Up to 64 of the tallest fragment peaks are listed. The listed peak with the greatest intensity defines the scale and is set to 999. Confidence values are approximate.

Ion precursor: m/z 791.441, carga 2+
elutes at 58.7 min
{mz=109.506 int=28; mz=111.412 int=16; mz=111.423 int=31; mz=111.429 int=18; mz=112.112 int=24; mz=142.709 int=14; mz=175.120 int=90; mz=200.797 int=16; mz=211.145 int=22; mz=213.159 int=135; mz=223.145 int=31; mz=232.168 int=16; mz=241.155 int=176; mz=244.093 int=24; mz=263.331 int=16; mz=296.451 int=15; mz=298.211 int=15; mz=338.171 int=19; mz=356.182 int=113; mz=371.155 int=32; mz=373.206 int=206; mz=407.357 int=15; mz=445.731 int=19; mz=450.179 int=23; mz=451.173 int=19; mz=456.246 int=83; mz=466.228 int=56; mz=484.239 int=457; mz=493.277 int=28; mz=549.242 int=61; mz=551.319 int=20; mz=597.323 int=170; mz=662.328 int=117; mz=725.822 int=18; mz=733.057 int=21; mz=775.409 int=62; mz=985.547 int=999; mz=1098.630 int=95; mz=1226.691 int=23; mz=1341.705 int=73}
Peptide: (+26.02)-LTDQLPLIIVC(+57.02)DR
Conf.: probable
Runners-up: none found
PTMs: an acetaldehyde adduct on the N-terminus and carbamidomethylation on C11; Calculated monoisotopic mass: 1580.8596 Da; Matched intensity: 84%; Backbone bonds with an ion: 9 of 12; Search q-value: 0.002; Order not fixed by the main ion series: L1-T2, P6-L7, C11-D12
Matched peaks:
{mz=109.506 int=28 ?; mz=111.412 int=16 ?; mz=111.423 int=31 ?; mz=111.429 int=18 ?; mz=112.112 int=24 a1; mz=142.709 int=14 ?; mz=175.120 int=90 y1; mz=200.797 int=16 ?; mz=211.145 int=22 internal-LP; mz=213.159 int=135 a2; mz=223.145 int=31 b2-H2O; mz=232.168 int=16 ?; mz=241.155 int=176 b2; mz=244.093 int=24 internal-DQ; mz=263.331 int=16 ?; mz=296.451 int=15 ?; mz=298.211 int=15 ?; mz=338.171 int=19 b3-H2O; mz=356.182 int=113 b3; mz=371.155 int=32 ?; mz=373.206 int=206 ?; mz=407.357 int=15 ?; mz=445.731 int=19 ?; mz=450.179 int=23 y3; mz=451.173 int=19 ?; mz=456.246 int=83 a4; mz=466.228 int=56 b4-H2O; mz=484.239 int=457 b4; mz=493.277 int=28 y8^2; mz=549.242 int=61 y4; mz=551.319 int=20 ?; mz=597.323 int=170 b5; mz=662.328 int=117 y5; mz=725.822 int=18 ?; mz=733.057 int=21 ?; mz=775.409 int=62 y6; mz=985.547 int=999 y8; mz=1098.630 int=95 y9; mz=1226.691 int=23 y10; mz=1341.705 int=73 y11}

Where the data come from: The sample under study is from Mus musculus. Proteins were digested with trypsin. Acquisition: HCD on Q Exactive.